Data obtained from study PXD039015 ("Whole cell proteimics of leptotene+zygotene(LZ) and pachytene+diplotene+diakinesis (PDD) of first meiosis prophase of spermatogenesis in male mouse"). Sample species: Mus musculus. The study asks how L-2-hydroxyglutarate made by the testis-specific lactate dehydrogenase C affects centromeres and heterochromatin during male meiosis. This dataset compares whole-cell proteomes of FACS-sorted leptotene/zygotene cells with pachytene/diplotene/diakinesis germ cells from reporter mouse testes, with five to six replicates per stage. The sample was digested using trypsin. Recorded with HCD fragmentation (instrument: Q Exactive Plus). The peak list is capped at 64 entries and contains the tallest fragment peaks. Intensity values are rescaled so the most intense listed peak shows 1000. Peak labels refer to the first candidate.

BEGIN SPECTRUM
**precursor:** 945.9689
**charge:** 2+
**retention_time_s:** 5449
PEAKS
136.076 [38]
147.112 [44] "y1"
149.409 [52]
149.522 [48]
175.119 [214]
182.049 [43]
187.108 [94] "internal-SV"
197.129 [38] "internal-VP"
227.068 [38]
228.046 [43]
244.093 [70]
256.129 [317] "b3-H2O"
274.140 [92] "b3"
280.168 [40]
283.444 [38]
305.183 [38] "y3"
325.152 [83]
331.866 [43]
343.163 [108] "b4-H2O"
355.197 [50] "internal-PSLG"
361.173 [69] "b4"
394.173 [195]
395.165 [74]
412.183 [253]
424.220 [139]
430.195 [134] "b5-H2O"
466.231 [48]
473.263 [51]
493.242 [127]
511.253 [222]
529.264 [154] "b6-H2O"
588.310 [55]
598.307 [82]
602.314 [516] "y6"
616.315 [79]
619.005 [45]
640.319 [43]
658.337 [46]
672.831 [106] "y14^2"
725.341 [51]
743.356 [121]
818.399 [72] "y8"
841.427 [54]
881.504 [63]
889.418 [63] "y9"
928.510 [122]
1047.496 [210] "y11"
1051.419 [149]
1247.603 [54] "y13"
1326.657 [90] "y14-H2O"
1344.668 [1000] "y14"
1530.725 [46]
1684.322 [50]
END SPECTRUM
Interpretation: SSVSSVPSLGTATDPEASAK
Est. probability: 0.99
Competing matches: n/a
Modifications: none; Molecular formula: C78H131N21O33; From protein: Histone-lysine N-methyltransferase 2A (Kmt2a, P55200); Organism: Mus musculus; Neutral mass: 1889.923 Da; Order not shown by the fragments: S1-V3, S5-V6, S8-L9, G10-T11, T13-D14, P15-A17, S18-A19